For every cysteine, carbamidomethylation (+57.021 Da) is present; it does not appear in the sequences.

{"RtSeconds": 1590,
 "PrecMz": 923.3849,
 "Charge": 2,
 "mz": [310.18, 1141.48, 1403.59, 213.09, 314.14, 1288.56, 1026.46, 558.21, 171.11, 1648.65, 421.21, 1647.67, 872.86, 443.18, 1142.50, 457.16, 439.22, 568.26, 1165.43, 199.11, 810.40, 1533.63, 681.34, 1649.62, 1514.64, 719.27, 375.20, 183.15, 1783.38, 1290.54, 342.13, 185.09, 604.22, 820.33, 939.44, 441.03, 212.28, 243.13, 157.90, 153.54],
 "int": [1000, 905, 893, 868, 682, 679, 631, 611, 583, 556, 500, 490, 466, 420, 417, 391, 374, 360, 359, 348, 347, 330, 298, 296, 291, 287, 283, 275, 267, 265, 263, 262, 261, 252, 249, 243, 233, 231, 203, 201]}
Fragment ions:
171.11 → a2
185.09 → internal PD-CO
199.11 → b2
213.09 → internal PD
243.13 → internal EL
310.18 → y2
314.14 → b3
342.13 → internal PDE
421.21 → y3-H2O
439.22 → y3
443.18 → b4
457.16 → internal PDED
558.21 → b5
568.26 → y4
681.34 → y5
810.40 → y6
872.86 → y14++
939.44 → y7
1026.46 → y8
1141.48 → y9
1165.43 → b10
1288.56 → y10
1403.59 → y11
1514.64 → y12-H2O
1647.67 → y13
Top candidate: TPDEDFDSEELEEYK
Est. probability: 99%
Formula: C79H112N16O35 | Calculated mass: 1844.7476 Da | Error: +4.1 ppm | Explained intensity: 74% | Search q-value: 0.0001 | Measured neutral mass: 1844.755 Da

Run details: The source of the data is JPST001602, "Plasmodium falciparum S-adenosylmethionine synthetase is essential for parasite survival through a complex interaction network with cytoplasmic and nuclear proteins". Sample conditions: organism: Plasmodium falciparum; strain: NF54; extract: streptavidin pull-down of biotinylated proteins; method: nanoLC-MS/MS Orbitrap Exploris 480 DDA positive mode. The digest was prepared with trypsin. How were the ions fragmented? By HCD.